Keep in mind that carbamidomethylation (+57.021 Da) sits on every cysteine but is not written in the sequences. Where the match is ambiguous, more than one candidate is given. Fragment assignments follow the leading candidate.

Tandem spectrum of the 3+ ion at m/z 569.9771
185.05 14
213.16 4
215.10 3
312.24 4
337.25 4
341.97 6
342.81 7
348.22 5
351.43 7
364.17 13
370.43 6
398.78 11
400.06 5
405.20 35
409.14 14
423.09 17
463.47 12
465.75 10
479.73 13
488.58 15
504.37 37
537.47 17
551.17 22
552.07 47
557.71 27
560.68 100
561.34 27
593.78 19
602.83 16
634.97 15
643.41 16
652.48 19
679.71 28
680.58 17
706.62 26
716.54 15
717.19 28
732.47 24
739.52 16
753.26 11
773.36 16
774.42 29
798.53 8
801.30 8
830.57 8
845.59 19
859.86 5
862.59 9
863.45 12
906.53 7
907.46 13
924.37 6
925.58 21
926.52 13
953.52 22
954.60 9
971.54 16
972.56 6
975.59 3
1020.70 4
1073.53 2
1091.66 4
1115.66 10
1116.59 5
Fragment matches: 185.05 -> y1 +R[Label:13C(6)15N(4)]; 348.22 -> y2 +Y; 405.20 -> y3 +G; 504.37 -> y4 +V; 732.47 -> y6 +DL; 845.59 -> y7 +I; 716.54 -> y12(2+); 863.45 -> b7; 1091.66 -> b9 +ID; 602.83 -> b10(2+) +L; 652.48 -> b11(2+) +V; 1073.53 -> b9-18; 537.47 -> b9-18(2+); 643.41 -> b11-18(2+)
Best candidate: EFHK[Label:13C(6)15N(2)]DVVIDLVGYR[Label:13C(6)15N(4)]
Est. probability: 0.99
PTMs: a heavy SILAC label on K4 and a heavy SILAC label on R14
Formula: C66[13C]12H120N14[15N]6O22
Precursor error: -0.9 ppm
Intensity explained: 24%
Cleavages seen: 8 of 13
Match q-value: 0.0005
Protein: 2-oxoglutarate dehydrogenase E1 component (odhA, A6QGW6)
Protein's organism: Staphylococcus aureus
Order not fixed by the main ion series: E1-F2, H3-V7

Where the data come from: Source organism: Staphylococcus aureus subsp. aureus str. Newman. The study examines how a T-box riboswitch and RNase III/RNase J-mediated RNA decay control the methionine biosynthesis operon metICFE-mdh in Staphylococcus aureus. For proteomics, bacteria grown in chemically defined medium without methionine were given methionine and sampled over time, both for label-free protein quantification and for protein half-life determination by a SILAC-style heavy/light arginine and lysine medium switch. Recorded for this sample: strain: Newman; material: cells; medium: chemically defined medium without methionine; treatment: methionine addition after methionine deprivation; dose: 10 mM methionine. Protein digestion was performed with trypsin. Low-resolution MS/MS; allow 0.5 m/z on fragment masses.